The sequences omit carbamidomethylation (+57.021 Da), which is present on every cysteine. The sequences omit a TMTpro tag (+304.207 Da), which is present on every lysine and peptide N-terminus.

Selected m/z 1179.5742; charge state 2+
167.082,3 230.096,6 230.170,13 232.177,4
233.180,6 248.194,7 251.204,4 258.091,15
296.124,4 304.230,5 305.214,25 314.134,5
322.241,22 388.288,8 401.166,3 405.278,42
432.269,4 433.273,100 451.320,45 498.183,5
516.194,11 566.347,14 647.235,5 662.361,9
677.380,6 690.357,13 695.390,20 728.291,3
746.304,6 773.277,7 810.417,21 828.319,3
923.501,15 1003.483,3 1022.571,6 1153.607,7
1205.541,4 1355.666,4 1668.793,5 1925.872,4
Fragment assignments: 230.096 -> internal PC-28; 258.091 -> internal PC; 296.124 -> internal PSE-18; 305.214 -> cleaved tag; 314.134 -> internal PSE; 401.166 -> internal PSES; 405.278 -> a1; 433.273 -> b1; 451.320 -> y1; 516.194 -> internal PSESD; 566.347 -> y2; 647.235 -> internal PSESDM; 662.361 -> a3; 677.380 -> y3-18; 690.357 -> b3; 695.390 -> y3; 810.417 -> y4; 923.501 -> y5; 1003.483 -> b6; 1022.571 -> y6; 1153.607 -> y7; 1205.541 -> b8; 1355.666 -> y9; 1668.793 -> y12; 1925.872 -> y14
Call: QPCPSESDMVIDEDK
Certainty: 99%
Modifications: only the fixed ones
Formula: C86[13C]14H162N20[15N]4O36S2
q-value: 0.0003
Protein: PC4 and SFRS1-interacting protein (Psip1, Q812D1)
Position in protein: 201-215
Taxon: Rattus norvegicus
Observed mass: 2357.134 Da
Stretches of unproven order: P2-C3, P4-E6, S7-D8

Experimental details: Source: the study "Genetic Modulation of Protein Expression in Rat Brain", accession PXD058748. The sample was sourced from Rattus norvegicus. Sample details: material: whole brain. Proteolysis: trypsin. Instrument: Orbitrap Fusion; fragmentation: HCD.